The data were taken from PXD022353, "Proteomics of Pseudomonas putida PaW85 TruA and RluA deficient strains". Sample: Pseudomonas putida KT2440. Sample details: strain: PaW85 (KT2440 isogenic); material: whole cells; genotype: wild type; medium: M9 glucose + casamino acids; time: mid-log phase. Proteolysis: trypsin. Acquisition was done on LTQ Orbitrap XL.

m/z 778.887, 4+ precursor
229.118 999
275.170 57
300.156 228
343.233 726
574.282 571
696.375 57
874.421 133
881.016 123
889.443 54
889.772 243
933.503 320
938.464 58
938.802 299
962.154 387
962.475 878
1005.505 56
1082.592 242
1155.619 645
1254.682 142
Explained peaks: {"229.118": "b2", "343.233": "y3", "1155.619": "y11", "962.154": "y26^3", "300.156": "b3", "1254.682": "y12", "938.464": "y25^3", "696.375": "y13^2", "889.443": "y24^3"}
Potential peptides:
1) VEAFNNAQDHFVSYVHVGAAAEHYLPVK (prob. 90%)
Modified residues: none
Chemical formula: C143H206N38O41
Calculated mass: 3111.5203 Da
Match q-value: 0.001
Protein match: Phosphoenolpyruvate carboxykinase (ATP) (pckA, A5VX32)
Protein positions: 83-110
Neutral mass: 3111.519 Da